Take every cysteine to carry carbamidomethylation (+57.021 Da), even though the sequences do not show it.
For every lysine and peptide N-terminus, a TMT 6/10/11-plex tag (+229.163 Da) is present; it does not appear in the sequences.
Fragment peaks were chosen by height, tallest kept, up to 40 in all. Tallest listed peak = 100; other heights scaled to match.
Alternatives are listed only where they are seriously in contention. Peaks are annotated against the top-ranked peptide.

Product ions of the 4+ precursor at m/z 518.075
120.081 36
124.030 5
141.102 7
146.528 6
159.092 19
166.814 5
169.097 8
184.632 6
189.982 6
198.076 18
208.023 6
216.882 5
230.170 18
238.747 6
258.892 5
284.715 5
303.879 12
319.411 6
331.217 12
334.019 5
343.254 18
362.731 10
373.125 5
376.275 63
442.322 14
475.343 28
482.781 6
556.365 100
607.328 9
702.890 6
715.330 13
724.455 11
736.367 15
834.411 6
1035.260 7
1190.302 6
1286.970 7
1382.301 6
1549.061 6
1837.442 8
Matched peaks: 120.081 = imm(F), 141.102 = PA-CO internal, 169.097 = PA internal, 230.170 = cleaved tag, 343.254 = b1, 376.275 = y1, 442.322 = b2, 475.343 = y2, 556.365 = b3, 724.455 = b5
Hits: {"LVNPALSELPAFLVK": 0.90}
Mods: only the fixed ones | Formula: C93[13C]8H167N19[15N]2O24 | Calculated mass: 2068.2702 Da | Backbone bonds with an ion: 6 of 14 | Neutral mass: 2068.271 Da | Order not shown by the fragments: P4-A5, L6-L13

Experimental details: Proteins were digested with trypsin. The measurements were made on Q Exactive HF. Charge deconvolution was applied to those fragments whose charge was readable.